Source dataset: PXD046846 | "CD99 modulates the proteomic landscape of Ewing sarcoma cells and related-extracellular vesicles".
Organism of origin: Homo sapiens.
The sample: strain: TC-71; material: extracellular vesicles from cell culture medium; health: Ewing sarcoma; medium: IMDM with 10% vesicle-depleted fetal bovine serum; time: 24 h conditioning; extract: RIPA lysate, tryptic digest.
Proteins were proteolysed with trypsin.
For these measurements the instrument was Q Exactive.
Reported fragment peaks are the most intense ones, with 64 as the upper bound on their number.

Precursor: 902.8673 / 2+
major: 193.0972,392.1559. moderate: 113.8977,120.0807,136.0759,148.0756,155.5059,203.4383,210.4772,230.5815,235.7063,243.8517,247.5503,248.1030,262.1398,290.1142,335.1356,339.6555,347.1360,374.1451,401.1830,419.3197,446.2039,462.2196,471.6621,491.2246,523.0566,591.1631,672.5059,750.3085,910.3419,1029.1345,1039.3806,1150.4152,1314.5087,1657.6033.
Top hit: [Carbamidomethyl]-YNGVFQEC[Carbamidomethyl]C[Carbamidomethyl]QAEDK (0.75); other (0.25)
Fragment matches: 262.1398 y2 +DK | 462.2196 y4 +AE | 750.3085 y6 +C[Carbamidomethyl]Q | 910.3419 y7 +C[Carbamidomethyl] | 1039.3806 y8 +E | 1314.5087 y10 +FQ | 335.1356 b2 +[Carbamidomethyl]-YN | 392.1559 b3 +G | 491.2246 b4 +V | 1150.4152 y9-NH3 | 374.1451 b3-H2O | 193.0972 a1 | 120.0807 imm. F | 136.0759 imm. Y